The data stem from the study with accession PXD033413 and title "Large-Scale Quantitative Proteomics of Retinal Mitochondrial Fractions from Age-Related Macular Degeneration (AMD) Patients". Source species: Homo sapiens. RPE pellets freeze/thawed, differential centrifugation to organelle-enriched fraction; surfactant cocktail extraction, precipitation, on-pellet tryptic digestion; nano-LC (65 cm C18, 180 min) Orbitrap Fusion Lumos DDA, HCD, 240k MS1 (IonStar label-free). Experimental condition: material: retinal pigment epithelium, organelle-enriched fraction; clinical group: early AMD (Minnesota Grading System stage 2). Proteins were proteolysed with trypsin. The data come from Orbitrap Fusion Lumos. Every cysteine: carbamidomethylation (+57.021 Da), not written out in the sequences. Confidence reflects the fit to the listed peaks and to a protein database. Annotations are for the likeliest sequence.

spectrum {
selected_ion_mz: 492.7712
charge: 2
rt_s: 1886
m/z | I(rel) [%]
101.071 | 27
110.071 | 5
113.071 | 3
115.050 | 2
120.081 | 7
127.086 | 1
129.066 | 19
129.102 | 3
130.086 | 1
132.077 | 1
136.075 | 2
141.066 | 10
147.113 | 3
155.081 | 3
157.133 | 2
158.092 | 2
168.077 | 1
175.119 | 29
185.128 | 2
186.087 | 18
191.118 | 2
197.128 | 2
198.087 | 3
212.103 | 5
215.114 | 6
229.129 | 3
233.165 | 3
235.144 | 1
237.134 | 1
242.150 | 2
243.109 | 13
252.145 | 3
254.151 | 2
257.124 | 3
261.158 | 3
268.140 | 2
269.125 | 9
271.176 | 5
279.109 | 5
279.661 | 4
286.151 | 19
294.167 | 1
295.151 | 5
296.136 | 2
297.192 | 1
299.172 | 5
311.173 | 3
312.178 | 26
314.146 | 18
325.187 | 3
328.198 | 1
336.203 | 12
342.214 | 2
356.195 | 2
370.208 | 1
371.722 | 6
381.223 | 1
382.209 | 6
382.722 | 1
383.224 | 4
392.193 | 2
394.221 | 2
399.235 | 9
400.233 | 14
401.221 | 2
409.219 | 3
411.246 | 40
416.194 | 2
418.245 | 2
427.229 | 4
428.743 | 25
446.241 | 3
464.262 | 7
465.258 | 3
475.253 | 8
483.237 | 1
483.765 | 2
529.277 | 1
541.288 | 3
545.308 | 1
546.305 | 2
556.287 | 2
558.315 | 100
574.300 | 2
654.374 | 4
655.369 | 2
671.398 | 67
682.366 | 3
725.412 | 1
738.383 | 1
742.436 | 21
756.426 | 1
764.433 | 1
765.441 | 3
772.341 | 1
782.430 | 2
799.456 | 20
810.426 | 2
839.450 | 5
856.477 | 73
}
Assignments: 175.119 y_1 +R | 312.178 y_2 +H | 411.246 y_3 +V | 558.315 y_4 +F | 671.398 y_5 +L | 336.203 y_5++ | 742.436 y_6 +A | 371.722 y_6++ | 799.456 y_7 +G | 400.233 y_7++ | 856.477 y_8 +G | 428.743 y_8++ | 464.262 y_9++ +A | 129.066 b_2 +GA | 186.087 b_3 +G | 243.109 b_4 +G | 314.146 b_5 +A | 427.229 b_6 +L | 574.300 b_7 +F | 810.426 b_9 +VH | 294.167 y_2-H2O | 295.151 y_2-NH3 | 394.221 y_3-NH3 | 541.288 y_4-NH3 | 654.374 y_5-NH3 | 725.412 y_6-NH3 | 782.430 y_7-NH3 | 839.450 y_8-NH3 | 168.077 b_3-H2O | 296.136 b_5-H2O | 409.219 b_6-H2O | 556.287 b_7-H2O | 101.071 a_2 | 158.092 a_3 | 215.114 a_4 | 286.151 a_5 | 399.235 a_6 | 546.305 a_7 | 483.765 p-H2O++ | 115.050 GG internal | 157.133 AL-CO internal | 185.128 AL internal | 233.165 LF-CO internal | 237.134 VH internal | 242.150 GAL internal | 257.124 AGGA internal | 261.158 LF internal | 299.172 GGAL internal | 110.071 H immonium | 120.081 F immonium
Proposed peptide: GAGGALFVHR
P(correct): 99%
Theoretical neutral mass: 983.5301 Da; Backbone bonds with an ion: 9 of 9; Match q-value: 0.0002; Protein's organism: Homo sapiens; Stretches of unproven order: none